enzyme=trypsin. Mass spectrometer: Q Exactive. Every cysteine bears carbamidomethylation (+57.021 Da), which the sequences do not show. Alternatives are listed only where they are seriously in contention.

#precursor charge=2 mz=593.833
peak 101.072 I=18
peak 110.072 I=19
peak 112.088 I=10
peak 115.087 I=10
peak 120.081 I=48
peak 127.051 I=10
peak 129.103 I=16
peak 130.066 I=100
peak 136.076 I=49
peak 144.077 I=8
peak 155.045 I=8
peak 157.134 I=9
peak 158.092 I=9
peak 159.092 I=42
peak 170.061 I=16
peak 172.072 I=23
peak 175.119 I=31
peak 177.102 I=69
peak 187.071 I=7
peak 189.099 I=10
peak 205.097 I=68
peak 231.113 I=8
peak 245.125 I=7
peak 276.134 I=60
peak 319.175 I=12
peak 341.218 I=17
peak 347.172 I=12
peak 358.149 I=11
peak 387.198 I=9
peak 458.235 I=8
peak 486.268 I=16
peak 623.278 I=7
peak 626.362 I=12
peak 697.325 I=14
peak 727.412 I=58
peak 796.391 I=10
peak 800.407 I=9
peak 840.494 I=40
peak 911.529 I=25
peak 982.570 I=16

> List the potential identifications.
* GFAALTERPPK [near certain]

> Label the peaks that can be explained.
- immonium R-NH3, 112.088
- immonium F, 120.081
- y1-H2O+, 129.103
- a2+, 177.102
- b2+, 205.097
- b3+, 276.134
- a4+, 319.175
- y3+, 341.218
- b4+, 347.172
- int(TER), 387.198
- y5+, 626.362
- y6+, 727.412
- y7+, 840.494
- y8+, 911.529
- y9+, 982.570

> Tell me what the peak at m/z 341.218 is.
It is y3+ at m/z 341.218: the last 3 residues (PPK), charge 1+.

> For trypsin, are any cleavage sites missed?
Zero missed sites.

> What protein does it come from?
Carnitinyl-CoA dehydratase (BB4082, A0A0H3LRQ6), residues 82 to 92.

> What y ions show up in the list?
y3, y5, y6, y7, y8 and y9.